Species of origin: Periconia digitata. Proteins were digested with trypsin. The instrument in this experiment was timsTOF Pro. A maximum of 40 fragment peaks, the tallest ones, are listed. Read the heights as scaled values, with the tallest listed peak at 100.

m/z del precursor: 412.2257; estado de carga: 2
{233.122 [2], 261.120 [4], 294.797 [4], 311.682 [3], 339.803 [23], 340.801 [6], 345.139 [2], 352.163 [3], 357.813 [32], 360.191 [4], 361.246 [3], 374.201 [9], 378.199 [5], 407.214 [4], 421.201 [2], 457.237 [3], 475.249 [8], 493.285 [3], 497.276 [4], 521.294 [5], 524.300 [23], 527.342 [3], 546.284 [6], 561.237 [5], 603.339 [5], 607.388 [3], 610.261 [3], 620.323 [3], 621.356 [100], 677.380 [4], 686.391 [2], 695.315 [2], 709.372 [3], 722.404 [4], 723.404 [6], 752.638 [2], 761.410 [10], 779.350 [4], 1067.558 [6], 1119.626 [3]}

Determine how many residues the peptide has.
The peptide has 7 residues.

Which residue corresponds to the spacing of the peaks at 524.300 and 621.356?
The residue mass of proline (P) is 97.053, which matches the gap of 97.056.

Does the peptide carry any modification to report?
No reportable modification.

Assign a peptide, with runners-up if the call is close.
TTPYLTK [95%]

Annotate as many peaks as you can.
361.246 -> y(3)+, 524.300 -> y(4)+, 621.356 -> y(5)+, 722.404 -> y(6)+, 603.339 -> y(5)-H2O+

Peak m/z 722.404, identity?
m/z 722.404 represents y(6)+, namely the last 6 residues (TPYLTK), charge 1+.